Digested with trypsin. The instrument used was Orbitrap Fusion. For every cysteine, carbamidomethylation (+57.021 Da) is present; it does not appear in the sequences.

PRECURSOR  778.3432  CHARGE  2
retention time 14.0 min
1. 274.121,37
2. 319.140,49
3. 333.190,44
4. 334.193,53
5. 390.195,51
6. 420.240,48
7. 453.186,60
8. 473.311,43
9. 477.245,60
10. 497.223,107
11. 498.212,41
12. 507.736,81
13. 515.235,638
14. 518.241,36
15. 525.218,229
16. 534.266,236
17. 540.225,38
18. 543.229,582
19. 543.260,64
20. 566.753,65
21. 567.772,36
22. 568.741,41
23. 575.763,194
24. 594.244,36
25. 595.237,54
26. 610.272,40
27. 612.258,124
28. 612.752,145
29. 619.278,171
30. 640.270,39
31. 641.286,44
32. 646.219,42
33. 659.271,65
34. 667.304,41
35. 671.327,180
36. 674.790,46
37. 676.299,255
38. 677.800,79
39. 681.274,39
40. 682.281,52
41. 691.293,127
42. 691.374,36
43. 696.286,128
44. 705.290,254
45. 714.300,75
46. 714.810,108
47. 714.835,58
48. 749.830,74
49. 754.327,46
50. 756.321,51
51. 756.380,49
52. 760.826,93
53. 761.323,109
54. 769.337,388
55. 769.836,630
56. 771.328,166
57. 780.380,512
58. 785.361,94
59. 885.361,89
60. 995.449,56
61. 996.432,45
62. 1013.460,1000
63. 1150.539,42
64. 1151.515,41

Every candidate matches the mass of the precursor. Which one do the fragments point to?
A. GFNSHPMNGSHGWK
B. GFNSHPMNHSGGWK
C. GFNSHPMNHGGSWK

Pick C, GFNSHPMNHGGSWK. Matched b and y fragment ions: 15 for A, 16 for B and 19 for C.

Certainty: 0.99
Annotated peaks: b(3) (319.140), y(2) (333.190), y(4) (477.245), a(5) (515.235), b(5)-18 (525.218), y(5) (534.266), b(10)(2+) (540.225), b(5) (543.229), y(10)-18(2+) (566.753), b(11)(2+) (568.741), y(10)(2+) (575.763), PMNHGG internal (594.244), y(11)-18(2+) (610.272), b(12)(2+) (612.258), y(11)(2+) (619.278), y(12)-18(2+) (667.304), y(6) (671.327), y(12)(2+) (676.299), b(13)-18(2+) (696.286), b(13)(2+) (705.290), y(13)(2+) (749.830), prec-18(2+) (769.337), prec-17(2+) (769.836), b(7) (771.328), y(7) (785.361), b(8) (885.361), y(9)-18 (995.449), y(9)-17 (996.432), y(9) (1013.460), y(10) (1150.539)